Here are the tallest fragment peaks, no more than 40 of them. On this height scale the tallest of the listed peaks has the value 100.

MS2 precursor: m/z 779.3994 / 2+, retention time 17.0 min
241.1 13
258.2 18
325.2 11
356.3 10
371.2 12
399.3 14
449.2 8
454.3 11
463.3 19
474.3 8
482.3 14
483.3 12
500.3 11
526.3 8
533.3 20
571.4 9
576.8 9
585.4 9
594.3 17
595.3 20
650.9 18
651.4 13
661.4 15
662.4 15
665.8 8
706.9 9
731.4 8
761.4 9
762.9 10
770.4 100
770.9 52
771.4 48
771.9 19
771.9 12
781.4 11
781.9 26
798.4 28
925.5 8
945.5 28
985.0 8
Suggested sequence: EQIELFHQLSGEK
How sure: 99%
Competing matches: nothing close
Error: +0.5 ppm
Bonds covered: 7 of 12
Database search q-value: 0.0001
Protein: Phospholipid:diacylglycerol acyltransferase (LRO1, P40345)
Protein positions: 305-317
Measured neutral mass: 1556.784 Da
Peak labels: 241.1 -> b2-NH3, 258.2 -> b2, 371.2 -> b3, 482.3 -> b4-H2O, 500.3 -> b4, 533.3 -> y5, 585.4 -> a5, 594.3 -> y10 2+, 595.3 -> b5-H2O, 650.9 -> y11 2+, 661.4 -> y6, 770.4 -> precursor-H2O 2+, 781.4 -> y7-NH3, 798.4 -> y7, 945.5 -> y8

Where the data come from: The sample was obtained from Saccharomyces cerevisiae. Recorded for this sample: strain: BY4741; material: isolated vacuoles; genotype: vps35 deletion; time: stationary phase. The peptides come from proteins digested with trypsin. Expect fragment mass errors of up to 0.5 m/z.